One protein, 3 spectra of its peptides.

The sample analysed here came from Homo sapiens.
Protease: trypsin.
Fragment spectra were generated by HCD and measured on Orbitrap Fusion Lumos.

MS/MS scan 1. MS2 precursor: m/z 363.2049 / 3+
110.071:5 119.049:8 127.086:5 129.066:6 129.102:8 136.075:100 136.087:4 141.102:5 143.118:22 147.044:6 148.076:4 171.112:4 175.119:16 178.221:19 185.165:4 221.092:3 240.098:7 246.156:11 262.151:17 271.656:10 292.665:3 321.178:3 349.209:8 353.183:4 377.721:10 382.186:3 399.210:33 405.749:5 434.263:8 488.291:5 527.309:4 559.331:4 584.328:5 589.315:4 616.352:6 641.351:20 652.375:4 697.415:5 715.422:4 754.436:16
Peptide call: YGLLK[+114.0429]HSR
Estimated probability: 99%
Peak labels:
110.071,imm. H
136.075,imm. Y
143.118,internal-GL-28
171.112,internal-GL
175.119,y1
221.092,b2
262.151,y2
321.178,y4^2
377.721,y5^2
382.186,y3-17
399.210,y3
434.263,y6^2
641.351,y4
754.436,y5

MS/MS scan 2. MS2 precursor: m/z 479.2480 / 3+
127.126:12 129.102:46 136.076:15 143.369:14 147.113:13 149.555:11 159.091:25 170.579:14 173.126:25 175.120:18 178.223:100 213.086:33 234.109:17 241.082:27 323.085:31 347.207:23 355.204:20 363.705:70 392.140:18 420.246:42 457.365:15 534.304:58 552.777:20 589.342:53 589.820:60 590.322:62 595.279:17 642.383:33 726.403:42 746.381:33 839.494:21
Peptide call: [-17.0265]-QEQDLLHK[+114.0429]TAR
Estimated probability: 99%
Peak labels:
175.120,y1
213.086,a2
241.082,b2
347.207,y3
363.705,y5^2
420.246,y6^2
534.304,y8^2
589.342,y4
589.820,y9-17^2
590.322,y9-17^2 13C
726.403,y5
839.494,y6

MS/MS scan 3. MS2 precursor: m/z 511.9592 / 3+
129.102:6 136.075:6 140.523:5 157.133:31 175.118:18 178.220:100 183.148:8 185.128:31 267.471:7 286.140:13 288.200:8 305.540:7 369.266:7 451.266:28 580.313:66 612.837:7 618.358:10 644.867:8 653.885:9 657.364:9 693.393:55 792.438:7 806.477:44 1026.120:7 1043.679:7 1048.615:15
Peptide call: LAATEK[+114.0429]LLEYLR
Estimated probability: 99%
Peak labels:
136.075,imm. Y
157.133,a2
175.118,y1
185.128,b2
288.200,y2
451.266,y3
580.313,y4
693.393,y5
806.477,y6
1048.615,y7

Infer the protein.
Myb-binding protein 1A (MYBBP1A, Q9BQG0).

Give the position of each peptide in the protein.
YGLLKHSR (26-33), LAATEKLLEYLR (51-62), QEQDLLHKTAR (867-877).

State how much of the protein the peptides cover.
Coverage: 31 of 1328 residues, 2%.